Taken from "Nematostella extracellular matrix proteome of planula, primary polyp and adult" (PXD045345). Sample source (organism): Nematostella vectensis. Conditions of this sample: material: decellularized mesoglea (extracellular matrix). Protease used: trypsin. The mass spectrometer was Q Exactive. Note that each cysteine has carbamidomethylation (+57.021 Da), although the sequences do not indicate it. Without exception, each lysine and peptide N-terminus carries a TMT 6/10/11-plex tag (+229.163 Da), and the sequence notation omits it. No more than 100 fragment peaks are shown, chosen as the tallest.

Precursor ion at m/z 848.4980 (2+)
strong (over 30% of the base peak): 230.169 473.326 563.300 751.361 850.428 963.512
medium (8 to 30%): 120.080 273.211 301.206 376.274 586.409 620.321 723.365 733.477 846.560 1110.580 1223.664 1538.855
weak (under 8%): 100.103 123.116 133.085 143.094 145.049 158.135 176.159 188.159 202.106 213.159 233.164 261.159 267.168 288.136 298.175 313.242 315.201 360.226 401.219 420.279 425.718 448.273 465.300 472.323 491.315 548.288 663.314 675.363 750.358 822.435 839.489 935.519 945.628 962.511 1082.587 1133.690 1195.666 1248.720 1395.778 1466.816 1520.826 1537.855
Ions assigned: y1 +K (376.274); y2 +P (473.326); y3 +L (586.409); y4 +F (733.477); y5 +L (846.560); y6 +V (945.628); y8 +GM (1133.690); y9 +D (1248.720); y10 +F (1395.778); b1 +A (301.206); b2 +F (448.273); b3 +D (563.300); b4 +G (620.321); b5 +M (751.361); b6 +V (850.428); b7 +L (963.512); b8 +F (1110.580); b9 +L (1223.664); a1 (273.211); a2 (420.279); a5 (723.365); a6 (822.435); a7 (935.519); a8 (1082.587); a9 (1195.666); parent-18^2+ (839.489); internal VL (213.159); internal LF-28 (233.164); internal LF (261.159); internal GMV (288.136); internal VLF (360.226); internal GMVL (401.219); imm F (120.080); tag ion (230.169)
Peptide matches:
1. AFDGMVLFLPK | 99%
Backbone bonds with an ion: 10 of 10; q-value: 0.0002; Measured neutral mass: 1694.981 Da; Stretches of unproven order: none